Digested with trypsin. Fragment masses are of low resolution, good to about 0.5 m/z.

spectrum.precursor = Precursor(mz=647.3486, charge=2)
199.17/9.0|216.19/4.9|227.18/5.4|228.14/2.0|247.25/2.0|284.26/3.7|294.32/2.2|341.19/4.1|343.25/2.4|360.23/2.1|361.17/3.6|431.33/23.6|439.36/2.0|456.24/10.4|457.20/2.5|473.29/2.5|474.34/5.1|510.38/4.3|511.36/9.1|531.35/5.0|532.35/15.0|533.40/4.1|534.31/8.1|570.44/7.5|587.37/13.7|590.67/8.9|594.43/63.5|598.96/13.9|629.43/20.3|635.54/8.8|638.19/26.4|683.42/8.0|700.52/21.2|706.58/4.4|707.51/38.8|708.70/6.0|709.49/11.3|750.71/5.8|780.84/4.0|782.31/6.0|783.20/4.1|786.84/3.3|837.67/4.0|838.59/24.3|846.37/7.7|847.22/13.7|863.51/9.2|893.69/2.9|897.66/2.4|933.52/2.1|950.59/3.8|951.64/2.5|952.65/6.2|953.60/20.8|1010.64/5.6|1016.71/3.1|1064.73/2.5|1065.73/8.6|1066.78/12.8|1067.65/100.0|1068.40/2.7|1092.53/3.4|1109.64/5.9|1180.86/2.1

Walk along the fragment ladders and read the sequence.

For precursor m/z 647.3486 and charge 2+: neutral mass 1292.683 Da.

y series, C-terminal residue first, counted from water plus a proton (19.018):
y2 284.26: +265.24 = a mass that would fit H + K/Q
y3 431.33: +147.07 = F
y4 594.43: +163.10 = Y
y5 707.51: +113.08 = L/I
y6 838.59: +131.08 = M
y7 953.60: +115.01 = D
y8 1067.65: +114.05 = N
From the end of the y ladder to the whole peptide (MH+): 226.04 = a mass that would fit E + P, or L/I + L/I

From a start of one proton (1.007), the b ions read from the N-terminal end:
b2 227.18: +226.17 = a mass that would fit E + P, or L/I + L/I
b3 341.19: +114.01 = N
b4 456.24: +115.05 = D
b5 587.37: +131.13 = M
b6 700.52: +113.15 = L/I
b7 863.51: +162.99 = Y
b8 1010.64: +147.13 = F
b9 1109.64: +99.00 = V
Last b ion to whole peptide (MH+, less water): 166.04 = an open gap

Together the steps give <226.17>NDMLYFV<166.04>, with each open stretch written as its mass. Mass does not tell L from I, so L stands for either.

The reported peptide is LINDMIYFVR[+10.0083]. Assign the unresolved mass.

226.17 = LI (calculated 226.168)
166.04 = R[+10.0083] (calculated 166.109)
Total: 1292.683 Da calculated, 1292.683 Da from the precursor.

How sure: high, 99%
Fragment ions:
284.26	y2
431.33	y3
594.43	y4
707.51	y5
838.59	y6
953.60	y7
1067.65	y8
534.31	y8^2
227.18	b2
341.19	b3
456.24	b4
587.37	b5
700.52	b6
863.51	b7
1010.64	b8
1109.64	b9
439.36	b4-NH3
570.44	b5-NH3
683.42	b6-NH3
199.17	a2
638.19	prec-H2O^2
457.20	b4 iso1
708.70	y5 iso1